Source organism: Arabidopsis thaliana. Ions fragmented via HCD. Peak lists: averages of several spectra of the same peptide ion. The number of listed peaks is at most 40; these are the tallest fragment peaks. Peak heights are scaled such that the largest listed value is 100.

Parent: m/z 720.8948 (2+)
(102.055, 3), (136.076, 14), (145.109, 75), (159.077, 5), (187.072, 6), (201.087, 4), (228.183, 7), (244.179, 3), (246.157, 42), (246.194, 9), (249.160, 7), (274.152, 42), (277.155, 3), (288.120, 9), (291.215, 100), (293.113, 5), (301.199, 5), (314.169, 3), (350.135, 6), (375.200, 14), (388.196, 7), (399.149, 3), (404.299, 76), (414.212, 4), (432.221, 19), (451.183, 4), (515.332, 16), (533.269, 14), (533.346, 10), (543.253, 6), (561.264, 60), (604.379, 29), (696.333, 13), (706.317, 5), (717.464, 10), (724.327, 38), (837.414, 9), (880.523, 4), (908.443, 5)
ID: (+144.10)-ETGEYIAELK(+144.10), firm
Calculated monoisotopic mass: 1439.7751 Da
Matched intensity: 95%
Species: Arabidopsis thaliana
Fragment ions:
ion	m/z
y1	291.215
y2	404.299
tag ion	145.109
b4	561.264
a1	246.157
b1	274.152
b5	724.327
y4	604.379
b3	432.221
y3-H2O	515.332
Y immonium	136.076
a4	533.269
b2	375.200
a5	696.333
y3	533.346
y5	717.464
TGE internal	288.120
b6	837.414
YI-CO internal	249.160
GEY internal	350.135
b4-H2O	543.253
GE internal	187.072
b5-H2O	706.317
EY internal	293.113
b7	908.443
TG internal	159.077
AE internal	201.087
TGEY internal	451.183
y6	880.523
b3-H2O	414.212
YI internal	277.155
IAE internal	314.169
E immonium	102.055